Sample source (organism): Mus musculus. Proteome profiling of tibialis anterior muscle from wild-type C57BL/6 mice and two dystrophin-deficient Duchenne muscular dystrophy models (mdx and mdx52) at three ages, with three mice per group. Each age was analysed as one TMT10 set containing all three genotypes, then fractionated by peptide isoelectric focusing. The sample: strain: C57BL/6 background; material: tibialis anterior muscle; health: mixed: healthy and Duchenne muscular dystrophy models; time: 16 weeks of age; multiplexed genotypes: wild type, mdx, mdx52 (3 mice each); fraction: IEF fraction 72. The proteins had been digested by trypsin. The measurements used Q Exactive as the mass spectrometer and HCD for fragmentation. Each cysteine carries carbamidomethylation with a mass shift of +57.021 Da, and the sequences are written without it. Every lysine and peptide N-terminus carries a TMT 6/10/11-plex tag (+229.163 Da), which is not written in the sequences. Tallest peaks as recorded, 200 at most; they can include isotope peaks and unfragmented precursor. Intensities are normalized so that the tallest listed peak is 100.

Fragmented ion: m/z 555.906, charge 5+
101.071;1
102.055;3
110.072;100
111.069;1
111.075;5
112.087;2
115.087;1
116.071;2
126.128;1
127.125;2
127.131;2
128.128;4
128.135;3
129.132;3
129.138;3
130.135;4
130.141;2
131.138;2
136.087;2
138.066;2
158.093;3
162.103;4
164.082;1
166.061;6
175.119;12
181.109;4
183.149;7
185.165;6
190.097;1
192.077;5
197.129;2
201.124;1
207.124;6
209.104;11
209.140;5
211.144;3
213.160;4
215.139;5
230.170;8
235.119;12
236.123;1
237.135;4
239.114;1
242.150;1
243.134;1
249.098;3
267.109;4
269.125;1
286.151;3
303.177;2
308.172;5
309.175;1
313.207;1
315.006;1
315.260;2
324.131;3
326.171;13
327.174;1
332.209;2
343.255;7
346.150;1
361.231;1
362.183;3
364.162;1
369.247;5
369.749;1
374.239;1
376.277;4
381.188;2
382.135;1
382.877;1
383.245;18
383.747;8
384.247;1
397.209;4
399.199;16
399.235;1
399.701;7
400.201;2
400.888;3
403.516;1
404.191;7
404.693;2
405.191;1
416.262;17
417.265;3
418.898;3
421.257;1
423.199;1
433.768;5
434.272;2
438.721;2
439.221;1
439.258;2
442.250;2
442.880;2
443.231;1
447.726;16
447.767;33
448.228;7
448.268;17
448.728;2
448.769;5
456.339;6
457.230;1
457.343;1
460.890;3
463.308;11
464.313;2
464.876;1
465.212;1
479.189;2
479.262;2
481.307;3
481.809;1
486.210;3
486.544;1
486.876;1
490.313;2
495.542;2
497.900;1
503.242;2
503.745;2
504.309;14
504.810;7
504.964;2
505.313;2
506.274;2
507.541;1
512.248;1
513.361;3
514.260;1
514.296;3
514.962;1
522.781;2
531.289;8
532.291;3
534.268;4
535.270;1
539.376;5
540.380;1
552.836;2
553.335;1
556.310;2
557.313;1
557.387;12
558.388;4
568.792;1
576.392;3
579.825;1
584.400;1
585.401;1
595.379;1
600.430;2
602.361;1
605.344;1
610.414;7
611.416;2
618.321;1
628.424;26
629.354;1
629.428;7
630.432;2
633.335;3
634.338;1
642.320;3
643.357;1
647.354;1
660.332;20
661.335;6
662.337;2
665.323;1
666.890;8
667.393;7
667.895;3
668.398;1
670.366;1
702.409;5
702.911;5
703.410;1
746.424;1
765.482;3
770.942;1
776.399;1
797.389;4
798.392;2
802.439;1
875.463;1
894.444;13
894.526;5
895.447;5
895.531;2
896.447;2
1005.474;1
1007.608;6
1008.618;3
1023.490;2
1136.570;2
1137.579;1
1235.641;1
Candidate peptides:
#1 LLTAHELPLDAHVLEPHEDLQR (very high)
Modified residues: only the fixed ones | Elemental formula: C121[13C]4H200N33[15N]O37 | Monoisotopic mass: 2774.4918 Da | Explained intensity: 82% | Bond coverage: 19 of 21 | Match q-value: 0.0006 | Protein's organism: Mus musculus | Precursor neutral mass: 2774.494 Da | Order not fixed by the main ion series: T3-A4, L9-D10
Annotation:
  175.12 y1
  303.18 y2
  416.26 y3
  531.29 y4
  660.33 y5
  797.39 y6
  399.20 y6++
  894.44 y7
  447.73 y7++
  1023.49 y8
  512.25 y8++
  1136.57 y9
  568.79 y9++
  1235.64 y10
  618.32 y10++
  343.26 b1
  456.34 b2
  628.42 b4
  765.48 b5
  383.25 b5++
  894.53 b6
  447.77 b6++
  1007.61 b7
  504.31 b7++
  552.84 b8++
  666.89 b10++
  702.41 b11++
  770.94 b12++
  514.30 b12+++
  158.09 y1-NH3
  286.15 y2-NH3
  399.24 y3-NH3
  514.26 y4-NH3
  642.32 y5-H2O
  438.72 y7-H2O++
  1005.47 y8-H2O
  503.24 y8-H2O++
  539.38 b3-H2O
  610.41 b4-H2O
  374.24 b5-H2O++
  315.26 a1
  600.43 a4
  181.11 internal AH-CO
  183.15 internal LP-CO
  185.17 internal VL-CO
  197.13 internal LT-H2O
  207.12 internal PH-CO
  209.10 internal AH
  209.14 internal HV-CO
  211.14 internal LP
  213.16 internal VL
  215.14 internal LT
  235.12 internal PH
  237.14 internal HV
  239.11 internal HE-CO
  242.15 internal LQ
  243.13 internal EL
  249.10 internal HE-H2O
  267.11 internal HE
  308.17 internal AHV
  324.13 internal DAH
  326.17 internal PLD
  346.15 internal EPH-H2O
  364.16 internal EPH
  382.14 internal HED
  397.21 internal PLDA
  421.26 internal AHVL
  423.20 internal DAHV
  439.26 internal LPLD
  479.19 internal PHED
  479.26 internal HVLE
  534.27 internal PLDAH
  633.34 internal PLDAHV
  101.07 Imm-Q
  102.06 Imm-E
  110.07 Imm-H
  112.09 Imm-R-NH3
  230.17 intact tag
  126.13 reporter ion
  127.13 reporter ion
  127.13 reporter ion
  128.13 reporter ion
  128.14 reporter ion
  129.13 reporter ion
  129.14 reporter ion
  130.14 reporter ion
  130.14 reporter ion
  131.14 reporter ion
  111.08 Imm-H iso1
  236.12 internal PH iso1
  309.18 internal AHV iso1
  327.17 internal PLD iso1
  383.75 b5++ iso1
  384.25 b5++ iso2
  399.70 y6++ iso1
  400.20 y6++ iso2
  417.27 y3 iso1
  439.22 y7-H2O++ iso1
  448.23 y7++ iso1
  448.27 b6++ iso1
  448.73 y7++ iso2
  448.77 b6++ iso2
  457.34 b2 iso1
  503.75 y8-H2O++ iso1
  504.81 b7++ iso1
  505.31 b7++ iso2
  532.29 y4 iso1
  535.27 internal PLDAH iso1
  540.38 b3-H2O iso1
  553.34 b8++ iso1
  611.42 b4-H2O iso1
  629.43 b4 iso1
  630.43 b4 iso2
  634.34 internal PLDAHV iso1
  661.34 y5 iso1
  662.34 y5 iso2
  667.39 b10++ iso1
  667.90 b10++ iso2
  668.40 b10++ iso3
  702.91 b11++ iso1
  703.41 b11++ iso2
  798.39 y6 iso1
  895.45 y7 iso1
  895.53 b6 iso1
  896.45 y7 iso2
  1008.62 b7 iso1
  1137.58 y9 iso1